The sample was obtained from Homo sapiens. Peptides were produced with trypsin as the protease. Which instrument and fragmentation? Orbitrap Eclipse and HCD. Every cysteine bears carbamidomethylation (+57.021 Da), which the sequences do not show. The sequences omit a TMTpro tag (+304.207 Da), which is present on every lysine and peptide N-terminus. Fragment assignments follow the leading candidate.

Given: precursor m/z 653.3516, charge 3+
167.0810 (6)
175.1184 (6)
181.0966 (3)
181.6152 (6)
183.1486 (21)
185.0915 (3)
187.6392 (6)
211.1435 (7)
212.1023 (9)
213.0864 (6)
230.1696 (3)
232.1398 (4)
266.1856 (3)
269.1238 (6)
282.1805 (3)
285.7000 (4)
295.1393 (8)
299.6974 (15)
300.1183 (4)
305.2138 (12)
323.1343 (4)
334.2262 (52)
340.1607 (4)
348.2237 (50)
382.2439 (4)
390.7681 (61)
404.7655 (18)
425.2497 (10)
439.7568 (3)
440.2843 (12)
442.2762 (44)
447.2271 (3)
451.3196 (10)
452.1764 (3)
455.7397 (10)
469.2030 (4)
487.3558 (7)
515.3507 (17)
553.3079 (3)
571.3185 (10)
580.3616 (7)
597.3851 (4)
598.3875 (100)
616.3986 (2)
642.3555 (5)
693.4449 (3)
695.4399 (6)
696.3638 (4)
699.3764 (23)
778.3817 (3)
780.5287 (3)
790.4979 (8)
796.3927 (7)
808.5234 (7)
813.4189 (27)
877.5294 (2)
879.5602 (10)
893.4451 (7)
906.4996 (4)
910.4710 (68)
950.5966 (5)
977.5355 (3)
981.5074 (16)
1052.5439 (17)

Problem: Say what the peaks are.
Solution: {"y1": 175.1184, "y2": 232.1398, "y4": 442.2762, "y5": 571.3185, "y6": 642.3555, "y7": 699.3764, "y8": 813.4189, "y9": 910.4710, "y9++": 455.7397, "y10": 981.5074, "y11": 1052.5439, "b2": 515.3507, "b3": 696.3638, "b5": 906.4996, "b6": 977.5355, "y4-NH3": 425.2497, "y5-H2O": 553.3079, "y8-NH3": 796.3927, "y9-NH3": 893.4451, "y9-NH3++": 447.2271, "b3-H3PO4": 598.3875, "b4-H3PO4": 695.4399, "b5-H3PO4": 808.5234, "b6-H3PO4": 879.5602, "b7-H3PO4": 950.5966, "a2": 487.3558, "internal-PL-CO": 183.1486, "internal-PL": 211.1435, "internal-PN": 212.1023, "internal-PNG": 269.1238, "internal-PLA": 282.1805, "internal-APNG": 340.1607, "internal-PNGAE": 469.2030, "whole tag": 305.2138}

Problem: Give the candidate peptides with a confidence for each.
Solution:
1. PLT(+79.97)PLAAPNGAEPLGR | 0.99

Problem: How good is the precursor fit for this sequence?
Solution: The deviation from the calculated m/z of 653.3526 is -1.5 ppm.